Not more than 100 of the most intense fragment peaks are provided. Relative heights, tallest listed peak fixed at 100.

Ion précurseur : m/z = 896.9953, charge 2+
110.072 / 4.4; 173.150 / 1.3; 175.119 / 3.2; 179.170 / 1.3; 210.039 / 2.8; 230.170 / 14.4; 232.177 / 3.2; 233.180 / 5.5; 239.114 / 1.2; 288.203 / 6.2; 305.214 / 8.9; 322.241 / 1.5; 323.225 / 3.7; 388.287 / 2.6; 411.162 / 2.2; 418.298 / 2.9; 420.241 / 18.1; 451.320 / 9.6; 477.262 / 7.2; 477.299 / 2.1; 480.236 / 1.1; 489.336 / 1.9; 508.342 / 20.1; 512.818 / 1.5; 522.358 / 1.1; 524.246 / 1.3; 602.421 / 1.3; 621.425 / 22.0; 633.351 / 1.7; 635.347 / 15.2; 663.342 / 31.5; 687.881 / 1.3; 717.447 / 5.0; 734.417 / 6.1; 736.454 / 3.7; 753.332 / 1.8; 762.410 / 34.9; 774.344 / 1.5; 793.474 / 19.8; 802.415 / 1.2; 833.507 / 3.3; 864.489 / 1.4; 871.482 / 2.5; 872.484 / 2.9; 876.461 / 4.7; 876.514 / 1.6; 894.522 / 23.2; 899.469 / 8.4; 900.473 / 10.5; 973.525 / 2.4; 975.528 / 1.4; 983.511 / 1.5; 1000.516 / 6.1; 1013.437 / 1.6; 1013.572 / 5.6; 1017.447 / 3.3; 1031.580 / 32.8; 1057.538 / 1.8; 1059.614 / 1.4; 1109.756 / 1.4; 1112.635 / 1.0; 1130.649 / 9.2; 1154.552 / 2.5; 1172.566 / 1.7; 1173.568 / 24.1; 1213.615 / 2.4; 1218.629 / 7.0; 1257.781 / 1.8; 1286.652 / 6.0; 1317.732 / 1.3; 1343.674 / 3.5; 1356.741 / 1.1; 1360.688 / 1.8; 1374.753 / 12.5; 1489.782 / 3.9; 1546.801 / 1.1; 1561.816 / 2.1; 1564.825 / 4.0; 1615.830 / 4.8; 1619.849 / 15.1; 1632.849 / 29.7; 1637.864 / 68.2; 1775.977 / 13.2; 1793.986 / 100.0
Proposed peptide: (+304.21)-DGWVHTGDIGK(+304.21) - secure
Modified residues: a TMTpro tag on the N-terminus and a TMTpro tag on K11 | Formula: C68[13C]14H127N17[15N]4O23 | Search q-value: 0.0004 | Neutral mass: 1791.976 Da | Order taken from the database: none
Annotation: 762.410 is b4+; 1031.580 is y7+; 663.342 is b3+; 894.522 is y6+; 621.425 is y3+; 508.342 is y2+; 793.474 is y5+; 420.241 is b1+; 635.347 is a3+; 451.320 is y1+; 1130.649 is y8+; 305.214 is whole tag; 899.469 is b5+; 477.262 is b2+; 734.417 is a4+; 1000.516 is b6+; 1013.572 is y7-H2O+; 110.072 is H immonium; 736.454 is y4+; 1154.552 is b8-H2O+; 411.162 is internal HTGD; 1057.538 is b7+; 1172.566 is b8+; 876.514 is y6-H2O+; 480.236 is internal GWVH; 1112.635 is y8-H2O+

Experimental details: organism=Python bivittatus. The sample: material: heart ventricle tissue; mixed: pooled feeding timepoints (TMT multiplex). Digestion: trypsin. Spectra from Q Exactive HF-X. Multiply charged fragments may be listed at their singly charged m/z, since the data were charge-deconvoluted.